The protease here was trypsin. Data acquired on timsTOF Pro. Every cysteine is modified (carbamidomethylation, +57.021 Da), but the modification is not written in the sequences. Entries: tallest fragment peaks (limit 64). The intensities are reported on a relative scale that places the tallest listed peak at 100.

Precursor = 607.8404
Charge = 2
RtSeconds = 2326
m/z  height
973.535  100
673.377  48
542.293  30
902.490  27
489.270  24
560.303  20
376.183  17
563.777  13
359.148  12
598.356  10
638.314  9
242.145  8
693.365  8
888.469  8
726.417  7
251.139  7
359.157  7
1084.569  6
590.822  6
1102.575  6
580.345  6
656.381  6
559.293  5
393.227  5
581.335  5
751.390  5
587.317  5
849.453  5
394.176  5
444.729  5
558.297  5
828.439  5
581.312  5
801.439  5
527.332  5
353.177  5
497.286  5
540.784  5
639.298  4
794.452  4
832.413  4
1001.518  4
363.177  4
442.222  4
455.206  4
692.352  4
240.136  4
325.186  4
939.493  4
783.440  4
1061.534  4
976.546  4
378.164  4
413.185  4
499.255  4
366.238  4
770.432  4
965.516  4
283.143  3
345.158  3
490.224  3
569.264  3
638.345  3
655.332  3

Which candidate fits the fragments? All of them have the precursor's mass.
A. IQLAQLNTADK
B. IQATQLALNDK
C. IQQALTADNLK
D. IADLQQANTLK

Pick B, IQATQLALNDK. The matched b and y ions number 2 for A, 10 for B, 5 for C and 0 for D.

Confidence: 0.99
Peak labels:
  242.145 b2+
  359.157 y3-NH3+
  376.183 y3+
  489.270 y4+
  542.293 b5+
  560.303 y5+
  638.345 b6-NH3+
  673.377 y6+
  726.417 b7+
  783.440 y7-H2O+
  801.439 y7+
  902.490 y8+
  973.535 y9+
  1084.569 y10-NH3+